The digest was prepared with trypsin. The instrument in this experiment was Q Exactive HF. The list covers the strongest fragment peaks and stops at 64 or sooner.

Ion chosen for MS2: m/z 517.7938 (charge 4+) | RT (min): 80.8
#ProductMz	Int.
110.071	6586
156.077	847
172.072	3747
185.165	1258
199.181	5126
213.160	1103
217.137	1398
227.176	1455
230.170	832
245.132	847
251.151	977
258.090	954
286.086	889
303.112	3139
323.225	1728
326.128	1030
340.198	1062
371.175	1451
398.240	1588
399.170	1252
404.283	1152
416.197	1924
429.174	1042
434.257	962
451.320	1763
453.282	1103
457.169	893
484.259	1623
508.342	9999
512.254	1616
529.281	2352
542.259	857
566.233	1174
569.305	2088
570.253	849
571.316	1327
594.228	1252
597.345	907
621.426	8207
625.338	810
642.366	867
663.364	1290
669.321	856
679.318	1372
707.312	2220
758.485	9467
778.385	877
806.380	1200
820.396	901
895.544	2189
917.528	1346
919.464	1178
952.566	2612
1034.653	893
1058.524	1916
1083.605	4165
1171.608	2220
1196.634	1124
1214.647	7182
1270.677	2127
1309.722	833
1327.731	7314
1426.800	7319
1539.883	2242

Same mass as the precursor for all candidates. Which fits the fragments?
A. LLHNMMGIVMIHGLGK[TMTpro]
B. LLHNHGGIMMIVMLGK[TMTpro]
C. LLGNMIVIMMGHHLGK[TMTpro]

C, i.e. LLGNMIVIMMGHHLGK[TMTpro].

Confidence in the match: 99%
Peaks accounted for: immonium H at 110.071; int. GN at 172.072; int. IV-CO at 185.165; a_2 at 199.181; int. IV at 213.160; int. MI-CO at 217.137; b_2 at 227.176; int. MI at 245.132; int. HL at 251.151; int. GNM at 303.112; int. MGH at 326.128; b_4 at 398.240; int. LGNM at 416.197; y_1 at 451.320; int. MMGH at 457.169; y_2 at 508.342; b_5-NH3 at 512.254; b_5 at 529.281; y_3 at 621.426; b_6-NH3 at 625.338; b_6 at 642.366; y_4 at 758.485; y_5 at 895.544; y_6 at 952.566; y_7 at 1083.605; y_8 at 1214.647; y_9 at 1327.731; y_10 at 1426.800; y_11 at 1539.883